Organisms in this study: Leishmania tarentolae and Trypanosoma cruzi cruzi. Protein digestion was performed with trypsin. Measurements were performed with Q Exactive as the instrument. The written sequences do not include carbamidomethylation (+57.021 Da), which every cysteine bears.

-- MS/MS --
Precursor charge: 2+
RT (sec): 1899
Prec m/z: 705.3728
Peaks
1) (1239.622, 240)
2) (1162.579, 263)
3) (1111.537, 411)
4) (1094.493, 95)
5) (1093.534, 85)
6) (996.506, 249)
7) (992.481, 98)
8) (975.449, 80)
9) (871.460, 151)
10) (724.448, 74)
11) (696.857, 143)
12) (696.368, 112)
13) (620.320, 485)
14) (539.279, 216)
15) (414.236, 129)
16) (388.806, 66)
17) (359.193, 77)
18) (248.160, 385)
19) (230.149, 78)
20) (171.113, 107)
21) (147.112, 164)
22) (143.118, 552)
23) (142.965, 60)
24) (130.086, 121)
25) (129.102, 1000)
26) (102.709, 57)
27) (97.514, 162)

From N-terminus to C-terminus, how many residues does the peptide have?
The peptide has 12 residues.

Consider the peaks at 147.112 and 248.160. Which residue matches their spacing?
The residue mass of threonine (T) is 101.048, which matches the gap of 101.048.

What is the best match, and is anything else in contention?
- AVKDSVRDYQTK, firm, 99%

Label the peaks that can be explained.
- y1-H2O, 129.102
- y1-NH3, 130.086
- a2, 143.118
- y1, 147.112
- b2, 171.113
- y2-H2O, 230.149
- y2, 248.160
- y3-NH3, 359.193
- b4, 414.236
- y4, 539.279
- y10++, 620.320
- precursor-H2O++, 696.368
- precursor-NH3++, 696.857
- b8, 871.460
- y8, 996.506
- y9-H2O, 1093.534
- y9-NH3, 1094.493
- y9, 1111.537
- b10, 1162.579
- y10, 1239.622

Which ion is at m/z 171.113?
The ion b2 gives the peak at m/z 171.113; it corresponds to the first 2 residues (AV), charge 1+.